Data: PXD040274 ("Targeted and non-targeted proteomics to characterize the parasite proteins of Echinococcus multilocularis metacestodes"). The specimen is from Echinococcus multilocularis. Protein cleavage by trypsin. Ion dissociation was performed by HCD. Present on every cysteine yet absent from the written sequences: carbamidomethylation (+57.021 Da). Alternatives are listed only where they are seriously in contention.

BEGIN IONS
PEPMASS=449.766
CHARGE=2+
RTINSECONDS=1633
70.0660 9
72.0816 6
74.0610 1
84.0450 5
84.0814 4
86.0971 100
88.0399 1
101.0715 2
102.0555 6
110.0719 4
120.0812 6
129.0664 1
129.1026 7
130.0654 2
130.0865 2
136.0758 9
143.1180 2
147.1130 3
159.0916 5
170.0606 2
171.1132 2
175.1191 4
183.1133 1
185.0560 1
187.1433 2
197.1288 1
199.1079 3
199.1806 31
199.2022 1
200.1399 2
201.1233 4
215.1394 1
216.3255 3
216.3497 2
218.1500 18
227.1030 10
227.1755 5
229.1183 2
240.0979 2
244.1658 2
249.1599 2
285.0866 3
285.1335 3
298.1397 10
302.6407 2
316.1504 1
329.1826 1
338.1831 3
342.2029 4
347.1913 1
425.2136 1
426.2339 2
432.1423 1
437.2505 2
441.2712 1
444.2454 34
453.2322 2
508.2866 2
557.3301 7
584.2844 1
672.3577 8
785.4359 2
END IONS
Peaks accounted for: y1 +K 147.1130, y2 +A 218.1500, y3 +E 347.1913, y4 +P 444.2454, y5 +I 557.3301, y6 +D 672.3577, y7 +L 785.4359, b2 +LL 227.1755, b3 +D 342.2029, y1-H2O 129.1026, y1-NH3 130.0865, y2-H2O 200.1399, y2-NH3 201.1233, y3-H2O 329.1826, y4-H2O 426.2339, a2 199.1806, internal-PE-CO 199.1079, internal-PE 227.1030, internal-LD 229.1183, internal-PEA 298.1397, P immonium 70.0660, E-H2O immonium 84.0450, K-NH3 immonium 84.0814, L/I immonium 86.0971, D immonium 88.0399, E immonium 102.0555
Putative IDs:
  LLDIPEAK | 0.99
Modifications: none
Monoisotopic mass: 897.5171 Da
Bond coverage: 7 of 7
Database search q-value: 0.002
Protein match: Malate dehydrogenase, cytoplasmic (EmuJ_000417100, A0A068Y451)
Protein positions: 40-47
Species: Echinococcus multilocularis
Residues the ladder does not order: none